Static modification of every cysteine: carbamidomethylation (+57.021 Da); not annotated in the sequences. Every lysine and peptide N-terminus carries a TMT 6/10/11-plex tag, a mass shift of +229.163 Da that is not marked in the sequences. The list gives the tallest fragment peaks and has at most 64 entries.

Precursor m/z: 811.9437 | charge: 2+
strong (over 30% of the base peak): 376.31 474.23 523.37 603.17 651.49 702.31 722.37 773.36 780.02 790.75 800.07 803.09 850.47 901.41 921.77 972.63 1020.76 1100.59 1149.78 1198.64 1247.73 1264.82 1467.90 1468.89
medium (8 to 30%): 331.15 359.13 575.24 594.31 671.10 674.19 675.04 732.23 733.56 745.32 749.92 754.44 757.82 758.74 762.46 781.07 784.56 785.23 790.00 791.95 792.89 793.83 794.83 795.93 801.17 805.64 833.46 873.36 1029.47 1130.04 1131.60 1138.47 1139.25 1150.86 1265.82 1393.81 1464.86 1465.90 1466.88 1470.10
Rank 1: EDEVAQAGAFK (99%)
Modifications: only the fixed ones
Chemical formula: C66[13C]8H117N15[15N]2O23
Error: +0.7 ppm
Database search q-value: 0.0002
Measured neutral mass: 1621.873 Da
Residues whose order the peaks leave open: none
Explained peaks: y1 at 376.31; y2 at 523.37; y3 at 594.31; y4 at 651.49; y5 at 722.37; y6 at 850.47; y7 at 921.77; y8 at 1020.76; y9 at 1149.78; y10 at 1264.82; b1 at 359.13; b2 at 474.23; b3 at 603.17; b4 at 702.31; b5 at 773.36; b6 at 901.41; b7 at 972.63; b8 at 1029.47; b9 at 1100.59; b10 at 1247.73; y6-NH3 at 833.46; y9-H2O at 1131.60; a1 at 331.15; a3 at 575.24; prec-H2O++ at 803.09; y9 M+1 at 1150.86; y10 M+1 at 1265.82

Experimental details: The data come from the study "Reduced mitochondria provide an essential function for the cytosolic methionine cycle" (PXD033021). Source species: Paratrimastix pyriformis. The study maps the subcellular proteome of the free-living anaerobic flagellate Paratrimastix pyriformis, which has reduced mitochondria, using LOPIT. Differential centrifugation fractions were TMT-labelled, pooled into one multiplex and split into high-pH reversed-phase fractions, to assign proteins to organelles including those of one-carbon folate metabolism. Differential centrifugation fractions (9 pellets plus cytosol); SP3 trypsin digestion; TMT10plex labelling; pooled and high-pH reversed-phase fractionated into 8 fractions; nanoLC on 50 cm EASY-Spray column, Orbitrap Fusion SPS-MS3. Proteins were digested with trypsin. How were the spectra acquired? On Orbitrap Fusion, using CID. Low-resolution MS/MS; allow 0.5 m/z on fragment masses.